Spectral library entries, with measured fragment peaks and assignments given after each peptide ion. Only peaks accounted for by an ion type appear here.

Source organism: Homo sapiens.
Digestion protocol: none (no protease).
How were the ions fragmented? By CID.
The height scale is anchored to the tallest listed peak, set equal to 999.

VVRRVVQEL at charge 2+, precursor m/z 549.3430
243.134 212 y(2)-H2O
256.176 73 b(4)++
355.245 206 b(3)
371.192 192 y(3)-H2O
410.761 104 b(7)-NH3++
419.274 366 b(7)++
450.275 103 y(7)++
475.283 139 b(8)-NH3++
483.797 999 b(8)++
494.319 106 b(4)-NH3
511.345 66 b(4)
593.388 303 b(5)-NH3
692.457 721 b(6)-NH3
743.441 189 y(6)
820.514 514 b(7)-NH3
882.517 107 y(7)-NH3
949.557 97 b(8)-NH3
981.584 60 y(8)-NH3
ID confidence: 99%